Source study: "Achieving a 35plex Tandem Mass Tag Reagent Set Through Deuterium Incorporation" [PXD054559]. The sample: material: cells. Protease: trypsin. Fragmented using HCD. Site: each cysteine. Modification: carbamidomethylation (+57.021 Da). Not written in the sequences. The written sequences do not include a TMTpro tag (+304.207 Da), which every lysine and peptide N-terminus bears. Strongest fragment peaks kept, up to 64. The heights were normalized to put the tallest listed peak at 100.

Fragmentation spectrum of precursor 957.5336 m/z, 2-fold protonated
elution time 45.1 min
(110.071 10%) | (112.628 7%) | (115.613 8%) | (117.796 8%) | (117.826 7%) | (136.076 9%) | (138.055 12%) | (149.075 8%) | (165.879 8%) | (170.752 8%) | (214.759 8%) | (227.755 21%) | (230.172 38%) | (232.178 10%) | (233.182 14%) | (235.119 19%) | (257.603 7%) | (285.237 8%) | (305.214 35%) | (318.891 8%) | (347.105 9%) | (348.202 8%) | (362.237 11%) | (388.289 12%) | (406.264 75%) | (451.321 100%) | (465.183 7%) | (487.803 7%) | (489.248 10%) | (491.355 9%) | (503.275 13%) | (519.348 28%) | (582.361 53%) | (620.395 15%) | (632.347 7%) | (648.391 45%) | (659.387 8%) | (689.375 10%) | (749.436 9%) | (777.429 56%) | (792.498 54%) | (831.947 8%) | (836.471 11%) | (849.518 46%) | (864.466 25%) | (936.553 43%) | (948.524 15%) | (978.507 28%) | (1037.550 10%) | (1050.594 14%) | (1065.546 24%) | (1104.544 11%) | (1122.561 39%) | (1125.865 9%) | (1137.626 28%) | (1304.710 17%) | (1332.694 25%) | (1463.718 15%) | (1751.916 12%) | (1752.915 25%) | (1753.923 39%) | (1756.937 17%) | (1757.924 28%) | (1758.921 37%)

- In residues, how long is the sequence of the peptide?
  The peptide has 12 residues.

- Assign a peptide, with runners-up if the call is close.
  TLEESNSGPLMK (confidence 0.99)

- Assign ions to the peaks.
  451.321 y1; 582.361 y2; 792.498 y4; 849.518 y5; 936.553 y6; 1050.594 y7; 1137.626 y8; 406.264 b1; 519.348 b2; 648.391 b3; 777.429 b4; 864.466 b5; 978.507 b6; 1065.546 b7; 1122.561 b8; 1332.694 b10; 1104.544 b8-H2O; 491.355 a2; 620.395 a3; 749.436 a4; 836.471 a5; 1037.550 a7; 1304.710 a10; 948.524 precursor-H2O++; 305.214 tag ion

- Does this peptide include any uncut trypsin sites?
  No.